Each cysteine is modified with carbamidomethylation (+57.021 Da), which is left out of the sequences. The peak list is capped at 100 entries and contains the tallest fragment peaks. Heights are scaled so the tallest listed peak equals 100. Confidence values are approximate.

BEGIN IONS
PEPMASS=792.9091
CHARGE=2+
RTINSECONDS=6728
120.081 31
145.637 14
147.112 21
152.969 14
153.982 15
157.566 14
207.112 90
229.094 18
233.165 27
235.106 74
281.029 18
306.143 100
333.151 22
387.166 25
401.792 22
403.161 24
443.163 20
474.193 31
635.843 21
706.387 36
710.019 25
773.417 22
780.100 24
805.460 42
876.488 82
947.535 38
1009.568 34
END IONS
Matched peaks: 147.112 is y1 +K, 706.387 is y6, 805.460 is y7 +V, 876.488 is y8 +A, 235.106 is b2 +SF, 306.143 is b3 +A, 474.193 is b5-NH3, 207.112 is a2, 229.094 is int(NN), 333.151 is int(ANF), 120.081 is F immonium
Candidate peptides:
* SFAANFAAVANNLFK [99%]
Molecular formula: C74H109N19O20; Mass error: -3.8 ppm; Matched intensity: 61%; Backbone bonds with an ion: 6 of 14; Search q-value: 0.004; Cleavage: one end was not made by the enzyme; Order not shown by the fragments: S1-F2, A4-A7, A10-F14

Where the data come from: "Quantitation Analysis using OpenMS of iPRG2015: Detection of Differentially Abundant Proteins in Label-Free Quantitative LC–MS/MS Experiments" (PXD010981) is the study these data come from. Organism of origin: Saccharomyces cerevisiae. Digested with trypsin. The instrument in this experiment was Q Exactive; ions were fragmented by HCD.